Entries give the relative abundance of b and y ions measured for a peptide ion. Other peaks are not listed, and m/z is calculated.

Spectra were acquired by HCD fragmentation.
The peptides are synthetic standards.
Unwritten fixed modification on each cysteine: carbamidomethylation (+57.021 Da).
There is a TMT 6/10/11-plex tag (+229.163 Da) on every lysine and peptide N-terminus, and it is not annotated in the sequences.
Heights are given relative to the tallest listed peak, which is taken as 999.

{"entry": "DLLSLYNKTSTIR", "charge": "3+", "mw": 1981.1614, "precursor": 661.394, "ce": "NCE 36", "data": [[175.119, 999, "y1"], [288.203, 100, "y2"], [345.197, 579, "b1"], [389.251, 60, "y3"], [458.281, 400, "b2"], [467.798, 90, "y6++"], [476.283, 90, "y4"], [524.819, 140, "y7++"], [571.365, 420, "b3"], [577.330, 190, "y5"], [606.351, 190, "y8++"], [658.397, 509, "b4"], [662.893, 110, "y9++"], [703.426, 390, "b8++"], [706.409, 400, "y10++"], [753.950, 200, "b9++"], [762.951, 350, "y11++"], [771.481, 440, "b5"], [797.466, 290, "b10++"], [819.493, 629, "y12++"], [847.990, 490, "b11++"], [904.532, 609, "b12++"], [934.545, 170, "b6"], [1048.631, 200, "y7"], [1211.695, 140, "y8"], [1324.779, 50, "y9"], [1411.811, 110, "y10"]]}

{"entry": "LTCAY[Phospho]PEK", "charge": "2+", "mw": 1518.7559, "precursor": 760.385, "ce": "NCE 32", "data": [[343.254, 879, "b1"], [376.276, 929, "y1"], [444.302, 470, "b2"], [602.371, 999, "y3"], [604.333, 270, "b3"], [675.370, 290, "b4"], [845.401, 180, "y4"], [916.438, 330, "y5"], [918.399, 539, "b5"], [1076.469, 150, "y6"], [1144.495, 240, "b7"], [1177.516, 400, "y7"]]}

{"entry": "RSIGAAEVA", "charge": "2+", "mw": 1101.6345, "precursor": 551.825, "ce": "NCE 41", "data": [[189.123, 110, "y2"], [322.208, 20, "b4++"], [357.727, 90, "b5++"], [386.271, 30, "b1"], [393.245, 180, "b6++"], [457.766, 999, "b7++"], [473.303, 10, "b2"], [507.301, 110, "b8++"], [643.409, 20, "b4"], [714.446, 50, "b5"], [785.483, 80, "b6"], [914.526, 230, "b7"]]}